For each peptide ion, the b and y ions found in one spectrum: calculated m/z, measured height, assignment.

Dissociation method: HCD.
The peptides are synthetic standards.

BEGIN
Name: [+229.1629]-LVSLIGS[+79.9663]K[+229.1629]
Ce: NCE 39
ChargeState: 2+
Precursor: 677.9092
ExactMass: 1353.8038
| m/z | intensidade | atribuição |
| ---: | ---: | ---: |
| 343.254 | 100.0 | b1 |
| 376.276 | 39.0 | y1 |
| 442.323 | 56.0 | b2 |
| 529.355 | 52.0 | b3 |
| 642.439 | 48.0 | b4 |
| 755.523 | 31.0 | b5 |
| 812.544 | 8.0 | b6 |
END

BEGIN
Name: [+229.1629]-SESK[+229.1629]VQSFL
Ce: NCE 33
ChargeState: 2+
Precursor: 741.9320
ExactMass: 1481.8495
| m/z | intensidade | atribuição |
| ---: | ---: | ---: |
| 279.170 | 6.0 | y2 |
| 317.202 | 12.0 | b1 |
| 445.771 | 15.0 | b4 2+ |
| 446.245 | 18.0 | b2 |
| 494.261 | 3.0 | y4 |
| 495.305 | 38.0 | b5 2+ |
| 533.277 | 4.0 | b3 |
| 559.335 | 87.0 | b6 2+ |
| 602.851 | 100.0 | b7 2+ |
| 676.385 | 94.0 | b8 2+ |
| 890.535 | 6.0 | b4 |
| 950.587 | 5.0 | y6 |
| 989.603 | 7.0 | b5 |
| 1037.619 | 11.0 | y7 |
| 1117.662 | 3.0 | b6 |
| 1166.662 | 8.0 | y8 |
END

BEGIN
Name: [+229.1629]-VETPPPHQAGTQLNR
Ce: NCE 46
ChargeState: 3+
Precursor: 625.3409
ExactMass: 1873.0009
| m/z | intensidade | atribuição |
| ---: | ---: | ---: |
| 175.119 | 9.0 | y1 |
| 289.162 | 2.0 | y2 |
| 329.239 | 9.0 | b1 |
| 402.246 | 2.0 | y3 |
| 458.281 | 35.0 | b2 |
| 530.305 | 1.0 | y4 |
| 559.329 | 100.0 | b3 |
| 631.352 | 1.0 | y5 |
| 656.382 | 1.0 | b4 |
| 688.374 | 5.0 | y6 |
| 759.411 | 9.0 | y7 |
| 887.469 | 8.0 | y8 |
| 1024.528 | 4.0 | y9 |
| 1121.581 | 4.0 | y10 |
| 1218.634 | 1.0 | y11 |
END

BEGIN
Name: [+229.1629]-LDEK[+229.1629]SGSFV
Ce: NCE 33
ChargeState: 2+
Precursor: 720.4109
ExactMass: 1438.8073
| m/z | intensidade | atribuição |
| ---: | ---: | ---: |
| 265.155 | 5.0 | y2 |
| 343.254 | 42.0 | b1 |
| 458.281 | 100.0 | b2 |
| 472.794 | 28.0 | b4 2+ |
| 516.310 | 25.0 | b5 2+ |
| 544.821 | 26.0 | b6 2+ |
| 587.324 | 25.0 | b3 |
| 588.337 | 100.0 | b7 2+ |
| 661.871 | 93.0 | b8 2+ |
| 853.498 | 16.0 | y6 |
| 982.541 | 44.0 | y7 |
| 1097.568 | 29.0 | y8 |
END

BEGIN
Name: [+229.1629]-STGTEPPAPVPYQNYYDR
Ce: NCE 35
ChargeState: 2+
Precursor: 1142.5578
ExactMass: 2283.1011
| m/z | intensidade | atribuição |
| ---: | ---: | ---: |
| 175.119 | 32.0 | y1 |
| 290.146 | 3.0 | y2 |
| 317.202 | 19.0 | b1 |
| 418.250 | 11.0 | b2 |
| 453.209 | 4.0 | y3 |
| 475.271 | 12.0 | b3 |
| 576.319 | 32.0 | b4 |
| 616.273 | 6.0 | y4 |
| 705.362 | 100.0 | b5 |
| 730.315 | 5.0 | y5 |
| 790.381 | 16.0 | y13 2+ |
| 802.414 | 20.0 | b6 |
| 858.374 | 4.0 | y6 |
| 899.467 | 3.0 | b7 |
| 970.504 | 22.0 | b8 |
| 1021.437 | 4.0 | y7 |
| 1067.557 | 4.0 | b9 |
| 1118.490 | 43.0 | y8 |
| 1166.625 | 15.0 | b10 |
| 1217.559 | 2.0 | y9 |
| 1314.611 | 29.0 | y10 |
| 1385.648 | 8.0 | y11 |
| 1482.701 | 19.0 | y12 |
| 1579.754 | 63.0 | y13 |
| 1708.797 | 4.0 | y14 |
| 1809.844 | 2.0 | y15 |
| 1866.866 | 2.0 | y16 |
| 1967.913 | 2.0 | y17 |
END

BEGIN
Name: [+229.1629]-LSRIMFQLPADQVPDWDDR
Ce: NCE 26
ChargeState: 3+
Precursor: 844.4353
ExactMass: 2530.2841
| m/z | intensidade | atribuição |
| ---: | ---: | ---: |
| 175.119 | 38.5 | y1 |
| 290.146 | 67.7 | y2 |
| 293.697 | 4.6 | b3 2+ |
| 343.254 | 4.6 | b1 |
| 402.170 | 7.7 | y6 2+ |
| 405.173 | 3.1 | y3 |
| 415.760 | 3.1 | b5 2+ |
| 489.294 | 6.2 | b6 2+ |
| 553.323 | 66.2 | b7 2+ |
| 586.387 | 1.5 | b3 |
| 591.252 | 60.0 | y4 |
| 609.865 | 53.9 | b8 2+ |
| 657.291 | 12.3 | y11 2+ |
| 658.392 | 10.8 | b9 2+ |
| 693.910 | 13.8 | b10 2+ |
| 706.279 | 4.6 | y5 |
| 713.833 | 3.1 | y12 2+ |
| 751.424 | 100.0 | b11 2+ |
| 803.332 | 80.0 | y6 |
| 815.453 | 70.8 | b12 2+ |
| 830.512 | 3.1 | b5 |
| 864.987 | 43.1 | b13 2+ |
| 902.400 | 12.3 | y7 |
| 971.027 | 30.8 | b15 2+ |
| 977.580 | 7.7 | b6 |
| 1030.459 | 30.8 | y8 |
| 1095.026 | 4.6 | y18 2+ |
| 1105.639 | 20.0 | b7 |
| 1121.580 | 16.9 | b17 2+ |
| 1145.486 | 13.8 | y9 |
| 1179.094 | 10.8 | b18 2+ |
| 1216.523 | 10.8 | y10 |
| 1218.723 | 32.3 | b8 |
| 1313.576 | 56.9 | y11 |
| 1386.813 | 3.1 | b10 |
| 1426.660 | 6.2 | y12 |
| 1501.840 | 7.7 | b11 |
| 1629.898 | 3.1 | b12 |
| 1728.967 | 4.6 | b13 |
END

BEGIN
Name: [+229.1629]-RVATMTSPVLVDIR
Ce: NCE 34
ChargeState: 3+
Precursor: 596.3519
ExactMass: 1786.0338
| m/z | intensidade | atribuição |
| ---: | ---: | ---: |
| 175.119 | 14.0 | y1 |
| 193.639 | 1.0 | b1 2+ |
| 288.203 | 100.0 | y2 |
| 329.216 | 1.0 | b4 2+ |
| 394.736 | 3.0 | b5 2+ |
| 403.230 | 2.0 | y3 |
| 406.255 | 6.0 | y7 2+ |
| 445.260 | 7.0 | b6 2+ |
| 449.771 | 1.0 | y8 2+ |
| 488.776 | 15.0 | b7 2+ |
| 502.298 | 4.0 | y4 |
| 537.302 | 5.0 | b8 2+ |
| 565.816 | 3.0 | y10 2+ |
| 586.837 | 27.0 | b9 2+ |
| 615.382 | 12.0 | y5 |
| 643.379 | 17.0 | b10 2+ |
| 657.424 | 1.0 | b4 |
| 692.913 | 5.0 | b11 2+ |
| 714.451 | 5.0 | y6 |
| 750.426 | 49.0 | b12 2+ |
| 788.465 | 2.0 | b5 |
| 811.504 | 11.0 | y7 |
| 889.513 | 2.0 | b6 |
| 898.536 | 3.0 | y8 |
| 976.545 | 4.0 | b7 |
| 999.583 | 2.0 | y9 |
| 1172.666 | 2.0 | b9 |
END

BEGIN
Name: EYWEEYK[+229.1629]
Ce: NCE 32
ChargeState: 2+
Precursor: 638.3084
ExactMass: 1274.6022
| m/z | intensidade | atribuição |
| ---: | ---: | ---: |
| 293.113 | 20.0 | b2 |
| 376.276 | 66.0 | y1 |
| 479.193 | 8.0 | b3 |
| 492.255 | 3.0 | y5 2+ |
| 539.339 | 100.0 | y2 |
| 608.235 | 6.0 | b4 |
| 668.382 | 91.0 | y3 |
| 737.278 | 2.0 | b5 |
| 797.424 | 74.0 | y4 |
| 983.504 | 21.0 | y5 |
END

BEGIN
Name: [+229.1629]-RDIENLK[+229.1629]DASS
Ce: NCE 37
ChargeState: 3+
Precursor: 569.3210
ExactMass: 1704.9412
| m/z | intensidade | atribuição |
| ---: | ---: | ---: |
| 106.050 | 15.4 | y1 |
| 193.082 | 38.5 | y2 |
| 193.639 | 7.7 | b1 2+ |
| 251.153 | 100.0 | b2 2+ |
| 372.216 | 61.5 | b4 2+ |
| 386.271 | 15.4 | b1 |
| 429.238 | 61.5 | b5 2+ |
| 485.780 | 30.8 | b6 2+ |
| 501.298 | 23.1 | b2 |
| 664.409 | 30.8 | b7 2+ |
| 721.922 | 84.6 | b8 2+ |
| 736.404 | 61.5 | y5 |
| 743.425 | 30.8 | b4 |
| 757.441 | 30.8 | b9 2+ |
| 849.488 | 23.1 | y6 |
| 857.468 | 30.8 | b5 |
| 963.531 | 38.5 | y7 |
| 970.552 | 30.8 | b6 |
| 1092.573 | 15.4 | y8 |
| 1205.657 | 23.1 | y9 |
END